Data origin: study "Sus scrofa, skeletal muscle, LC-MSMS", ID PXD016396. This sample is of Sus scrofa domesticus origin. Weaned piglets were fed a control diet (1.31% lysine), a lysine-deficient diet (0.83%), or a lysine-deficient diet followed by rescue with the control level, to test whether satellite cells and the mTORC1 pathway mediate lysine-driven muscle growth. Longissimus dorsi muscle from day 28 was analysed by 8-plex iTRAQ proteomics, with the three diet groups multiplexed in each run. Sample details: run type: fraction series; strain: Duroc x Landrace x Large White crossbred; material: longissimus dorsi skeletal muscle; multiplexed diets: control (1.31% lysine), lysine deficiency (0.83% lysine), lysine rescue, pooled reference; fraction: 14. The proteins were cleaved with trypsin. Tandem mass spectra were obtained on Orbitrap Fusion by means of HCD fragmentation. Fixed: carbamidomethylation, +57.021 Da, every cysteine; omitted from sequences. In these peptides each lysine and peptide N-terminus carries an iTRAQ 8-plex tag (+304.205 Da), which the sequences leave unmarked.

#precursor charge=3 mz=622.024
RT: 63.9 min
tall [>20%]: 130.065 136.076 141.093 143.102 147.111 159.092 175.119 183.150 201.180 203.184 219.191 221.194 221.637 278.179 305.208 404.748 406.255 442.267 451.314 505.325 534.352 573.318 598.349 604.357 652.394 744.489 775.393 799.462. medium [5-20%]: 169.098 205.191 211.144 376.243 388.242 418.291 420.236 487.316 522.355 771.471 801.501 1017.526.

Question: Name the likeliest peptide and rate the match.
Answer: TVFFWAPIM(+15.99)K, almost certain, 99%

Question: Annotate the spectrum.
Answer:
mz,ion
159.092,immonium W
305.208,cleaved tag
404.748,y4(2+)
406.255,b1
451.314,y1
487.316,b2-H2O
505.325,b2
534.352,y2-CH4SO
598.349,y2
652.394,b3
744.489,y4-CH4SO
799.462,b4

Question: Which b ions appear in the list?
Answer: b1, b2, b3 and b4.

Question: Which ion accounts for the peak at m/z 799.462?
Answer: m/z 799.462 is labelled b4, which refers to the first 4 residues (TVFF), charge 1+.